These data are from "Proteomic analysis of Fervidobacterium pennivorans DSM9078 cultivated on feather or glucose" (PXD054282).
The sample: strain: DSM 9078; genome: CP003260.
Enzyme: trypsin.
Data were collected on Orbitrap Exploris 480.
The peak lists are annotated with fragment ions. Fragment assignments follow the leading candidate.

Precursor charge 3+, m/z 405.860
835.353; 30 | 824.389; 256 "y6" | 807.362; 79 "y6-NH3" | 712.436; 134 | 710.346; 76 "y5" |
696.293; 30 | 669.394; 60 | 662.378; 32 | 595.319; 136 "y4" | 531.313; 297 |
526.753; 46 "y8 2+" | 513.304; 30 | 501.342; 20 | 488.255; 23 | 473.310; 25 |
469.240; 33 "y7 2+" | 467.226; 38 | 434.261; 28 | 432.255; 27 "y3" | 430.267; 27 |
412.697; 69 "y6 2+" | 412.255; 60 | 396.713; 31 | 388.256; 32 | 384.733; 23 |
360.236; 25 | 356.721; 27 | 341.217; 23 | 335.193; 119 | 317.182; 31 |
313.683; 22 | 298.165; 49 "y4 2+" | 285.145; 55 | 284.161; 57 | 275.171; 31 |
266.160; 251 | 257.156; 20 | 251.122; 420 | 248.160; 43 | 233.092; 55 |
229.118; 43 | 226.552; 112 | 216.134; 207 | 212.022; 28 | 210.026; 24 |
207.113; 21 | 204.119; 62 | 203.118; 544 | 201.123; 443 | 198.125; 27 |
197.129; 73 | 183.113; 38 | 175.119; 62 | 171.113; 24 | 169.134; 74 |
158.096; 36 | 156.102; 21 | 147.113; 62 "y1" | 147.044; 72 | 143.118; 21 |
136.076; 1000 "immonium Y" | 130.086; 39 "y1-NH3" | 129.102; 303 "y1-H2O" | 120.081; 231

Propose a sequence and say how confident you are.
YDINDYREK (99%)

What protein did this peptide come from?
Response regulator containing a CheY-like receiver domain and an HD-GYP domain (Ferpe_1933, H9UEN9), residues 120 to 128.

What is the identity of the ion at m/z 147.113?
The signal at m/z 147.113 is annotated y1: the last residue (K), charge 1+.

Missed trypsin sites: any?
The enzyme failed to cut after R7, giving a count of 1.

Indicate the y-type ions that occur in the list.
y1, y3, y4, y5, y6, y7 and y8.